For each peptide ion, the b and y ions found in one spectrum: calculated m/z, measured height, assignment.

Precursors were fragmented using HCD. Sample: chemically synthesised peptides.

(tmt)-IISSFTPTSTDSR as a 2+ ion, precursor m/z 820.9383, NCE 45
175.12 270 y(1)+
262.15 999 y(2)+
343.25 500 b(1)+
377.18 40 y(3)+
456.34 180 b(2)+
478.23 10 y(4)+
543.37 140 b(3)+
565.26 20 y(5)+
630.40 160 b(4)+
763.36 50 y(7)+
777.47 60 b(5)+
878.52 30 b(6)+
1185.54 10 y(11)+

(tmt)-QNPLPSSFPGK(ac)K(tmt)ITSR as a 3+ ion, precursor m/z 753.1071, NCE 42
120.08 190 imm F
175.12 130 y(1)+
262.15 40 y(2)+
358.23 460 b(1)+
363.20 50 y(3)+
417.27 10 y(5)++
472.27 999 b(2)+
476.28 40 y(4)+
569.32 140 b(3)+
579.36 120 y(8)++
652.90 30 y(9)++
682.41 240 b(4)+
696.41 10 y(10)++
739.93 10 y(11)++
779.46 20 b(5)+
788.46 100 y(12)++
833.54 20 y(5)+
866.49 20 b(6)+
893.52 20 y(14)++
953.53 30 b(7)+
1060.67 30 y(7)+
1157.72 120 y(8)+
1304.79 20 y(9)+
1391.82 20 y(10)+
1478.85 10 y(11)+
1575.91 60 y(12)+

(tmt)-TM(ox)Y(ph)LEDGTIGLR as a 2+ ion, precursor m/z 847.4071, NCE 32
175.12 300 y(1)+
288.20 40 y(2)+
331.22 160 b(1)+
345.22 180 y(3)+
458.31 70 y(4)+
478.25 30 b(2)+
559.36 40 y(5)+
616.38 999 y(6)+
721.28 30 b(3)+
731.40 140 y(7)+
834.37 30 b(4)+
860.45 50 y(8)+
963.41 50 b(5)+
973.53 50 y(9)+
1078.44 210 b(6)+
1135.46 10 b(7)+
1216.56 40 y(10)+
1236.51 20 b(8)+
1349.59 20 b(9)+
1363.60 20 y(11)+
1519.70 30 b(11)+

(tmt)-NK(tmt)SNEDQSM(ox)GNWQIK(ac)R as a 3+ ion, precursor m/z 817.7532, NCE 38
175.12 330 y(1)+
344.21 80 b(1)+
345.22 90 y(2)+
351.24 60 b(2)++
394.76 30 b(3)++
451.78 110 b(4)++
458.31 90 y(3)+
516.30 150 b(5)++
573.81 999 b(6)++
586.37 100 y(4)+
637.84 240 b(7)++
681.36 140 b(8)++
701.47 20 b(2)+
772.45 80 y(5)+
840.41 50 b(11)++
886.49 30 y(6)+
943.51 170 y(7)+
1146.62 60 b(6)+
1274.67 20 b(7)+

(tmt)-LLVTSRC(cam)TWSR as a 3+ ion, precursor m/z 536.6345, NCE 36
175.12 999 y(1)+
262.15 118 y(2)+
343.25 411 b(1)+
448.23 176 y(3)+
450.30 176 b(6)++
456.34 881 b(2)+
476.72 59 y(7)++
549.28 294 y(4)+
555.41 588 b(3)+
576.78 59 y(9)++
580.84 235 b(8)++
633.32 353 y(10)++
656.45 235 b(4)+
673.88 176 b(9)++
709.31 411 y(5)+
717.39 353 b(10)++

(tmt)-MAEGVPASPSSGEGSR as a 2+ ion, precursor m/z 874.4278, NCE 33
175.12 120 y(1)+
262.15 10 y(2)+
319.17 280 y(3)+
361.21 400 b(1)+
432.25 250 b(2)+
448.22 20 y(4)+
505.24 40 y(5)+
516.24 20 y(11)++
561.29 360 b(3)+
592.27 30 y(6)+
618.31 569 b(4)+
679.30 10 y(7)+
717.38 999 b(5)+
776.35 160 y(8)+
814.43 20 b(6)+
863.39 100 y(9)+
885.47 90 b(7)+
934.42 40 y(10)+
972.50 120 b(8)+
1031.48 899 y(11)+
1130.54 40 y(12)+
1156.59 10 b(10)+
1187.57 190 y(13)+
1316.61 90 y(14)+
1387.64 110 y(15)+
1429.68 40 b(13)+

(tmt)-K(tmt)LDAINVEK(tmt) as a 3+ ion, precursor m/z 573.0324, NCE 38
294.22 50 b(1)++
350.76 30 b(2)++
376.28 170 y(1)+
408.27 999 b(3)++
443.79 310 b(4)++
500.33 180 b(5)++
505.32 230 y(2)+
557.36 340 b(6)++
587.43 20 b(1)+
604.39 110 y(3)+
606.89 70 b(7)++
671.41 50 b(8)++
718.43 170 y(4)+
815.54 50 b(3)+
831.51 30 y(5)+
886.58 40 b(4)+
902.55 90 y(6)+
999.66 20 b(5)+
1017.58 20 y(7)+
1113.70 20 b(6)+
1130.66 20 y(8)+

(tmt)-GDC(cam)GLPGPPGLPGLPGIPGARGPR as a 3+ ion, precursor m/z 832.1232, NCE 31
175.12 30 y(1)+
272.17 20 y(2)+
287.19 20 b(1)+
329.19 50 y(3)+
355.71 110 y(7)++
402.22 150 b(2)+
412.25 10 y(8)++
489.29 270 y(10)++
545.83 30 y(11)++
562.25 30 b(3)+
619.27 80 b(4)+
622.86 490 y(13)++
679.41 30 y(14)++
710.41 130 y(7)+
732.35 999 b(5)+
756.44 30 y(16)++
804.97 130 y(17)++
829.41 30 b(6)+
880.51 20 y(9)+
882.01 559 y(19)++
886.43 360 b(7)+
938.55 20 y(20)++
967.06 50 y(21)++
977.56 380 y(10)+
983.48 20 b(8)+
1047.08 230 y(22)++
1083.59 40 b(21)++
1090.65 10 y(11)+
1104.59 30 y(23)++
1112.10 10 b(22)++
1137.56 110 b(10)+
1147.67 40 y(12)+
1160.63 40 b(23)++
1244.72 300 y(13)+
1250.64 330 b(11)+
1404.71 30 b(13)+
1414.83 10 y(15)+
1511.88 40 y(16)+
1517.80 80 b(14)+
1784.96 20 b(17)+

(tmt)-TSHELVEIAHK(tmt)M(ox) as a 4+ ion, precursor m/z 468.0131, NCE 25
166.05 20 y(1)+
278.16 460 b(3)++
330.69 130 y(3)++
342.68 999 b(4)++
358.21 40 y(7)+++
366.21 70 y(4)++
395.90 30 y(8)+++
399.22 340 b(5)++
418.25 150 b(2)+
422.75 130 y(5)++
438.91 20 y(9)+++
448.76 100 b(6)++
449.58 60 b(10)+++
484.60 40 y(10)+++
487.27 360 y(6)++
513.28 210 b(7)++
523.31 130 y(2)+
536.80 669 y(7)++
555.31 260 b(3)+
568.67 40 b(11)+++
569.82 100 b(8)++
593.35 689 y(8)++
605.34 50 b(9)++
657.87 370 y(9)++
660.37 80 y(3)+
684.35 50 b(4)+
731.41 40 y(4)+

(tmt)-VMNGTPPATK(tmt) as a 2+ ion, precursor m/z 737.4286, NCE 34
329.24 430 b(1)+
371.74 90 y(5)++
376.28 190 y(1)+
460.28 190 b(2)+
477.32 150 y(2)+
548.36 50 y(3)+
574.32 150 b(3)+
631.34 140 b(4)+
645.41 170 y(4)+
732.39 579 b(5)+
742.47 999 y(5)+
843.51 50 y(6)+
900.54 70 y(7)+
997.53 30 b(8)+
1014.58 70 y(8)+
1098.58 20 b(9)+
1145.62 90 y(9)+

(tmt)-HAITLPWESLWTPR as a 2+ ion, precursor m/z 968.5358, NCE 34
175.12 120 y(1)+
272.17 250 y(2)+
367.23 869 b(1)+
373.22 80 y(3)+
438.27 999 b(2)+
551.35 689 b(3)+
559.30 60 y(4)+
589.33 80 b(8)++
632.85 60 b(9)++
652.40 559 b(4)+
672.38 50 y(5)+
759.41 300 y(6)+
765.48 589 b(5)+
832.95 70 b(12)++
1048.61 50 b(7)+
1171.59 959 y(9)+
1177.66 60 b(8)+
1264.69 40 b(9)+
1284.67 220 y(10)+
1385.72 470 y(11)+
1498.81 330 y(12)+
1569.84 450 y(13)+